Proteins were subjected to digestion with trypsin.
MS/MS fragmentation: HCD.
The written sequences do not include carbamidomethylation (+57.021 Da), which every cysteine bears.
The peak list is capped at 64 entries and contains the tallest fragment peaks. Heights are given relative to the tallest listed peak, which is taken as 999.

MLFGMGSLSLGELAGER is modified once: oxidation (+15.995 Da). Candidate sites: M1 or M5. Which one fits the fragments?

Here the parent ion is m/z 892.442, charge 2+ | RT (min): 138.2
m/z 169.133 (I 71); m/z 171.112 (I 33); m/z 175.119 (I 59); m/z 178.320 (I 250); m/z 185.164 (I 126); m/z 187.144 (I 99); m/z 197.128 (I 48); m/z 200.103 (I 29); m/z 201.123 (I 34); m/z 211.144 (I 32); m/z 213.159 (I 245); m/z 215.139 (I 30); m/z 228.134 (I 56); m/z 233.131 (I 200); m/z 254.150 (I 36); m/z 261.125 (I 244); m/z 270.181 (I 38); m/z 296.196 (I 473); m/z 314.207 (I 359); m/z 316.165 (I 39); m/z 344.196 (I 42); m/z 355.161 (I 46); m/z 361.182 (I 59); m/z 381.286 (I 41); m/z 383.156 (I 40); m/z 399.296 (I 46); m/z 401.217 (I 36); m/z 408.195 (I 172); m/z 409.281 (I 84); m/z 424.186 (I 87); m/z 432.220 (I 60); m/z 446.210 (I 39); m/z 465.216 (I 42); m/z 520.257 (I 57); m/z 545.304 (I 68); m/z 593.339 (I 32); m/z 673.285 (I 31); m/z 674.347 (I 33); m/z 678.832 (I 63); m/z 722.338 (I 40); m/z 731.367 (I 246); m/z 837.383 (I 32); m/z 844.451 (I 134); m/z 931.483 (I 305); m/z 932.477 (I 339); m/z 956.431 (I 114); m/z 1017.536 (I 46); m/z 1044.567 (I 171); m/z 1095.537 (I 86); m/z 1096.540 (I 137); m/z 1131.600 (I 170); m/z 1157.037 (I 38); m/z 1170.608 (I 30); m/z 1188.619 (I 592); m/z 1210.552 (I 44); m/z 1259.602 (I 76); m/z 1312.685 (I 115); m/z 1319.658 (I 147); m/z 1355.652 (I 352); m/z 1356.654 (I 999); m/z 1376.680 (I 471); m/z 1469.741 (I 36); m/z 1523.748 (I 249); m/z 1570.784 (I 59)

A modification at M1 accounts for b2 at 261.125, y14 at 1376.680 and y15 at 1523.748, whereas one at M5 does not. The modified residue is M1: M(ox)LFGMGSLSLGELAGER.

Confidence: 99%
Fragment assignments:
y1	175.12
y3	361.18
y4	432.22
y5	545.30
y6	674.35
y7	731.37
y8	844.45
y9	931.48
y10	1044.57
y11	1131.60
y12	1188.62
y13	1319.66
y14	1376.68
y15	1523.75
b2	261.13
b3	408.20
b4	465.22
y12-H2O	1170.61
b2-CH4SO	197.13
b3-CH4SO	344.20
b4-CH4SO	401.22
a2	233.13
int. LG	171.11
int. SL	201.12
Likely also present: LVTIPYYPLSDEMLK (2+, m/z 891.48): b2 213.16, b3 314.21, y6 722.34, y8 932.48, y9 1095.54, y11 1355.65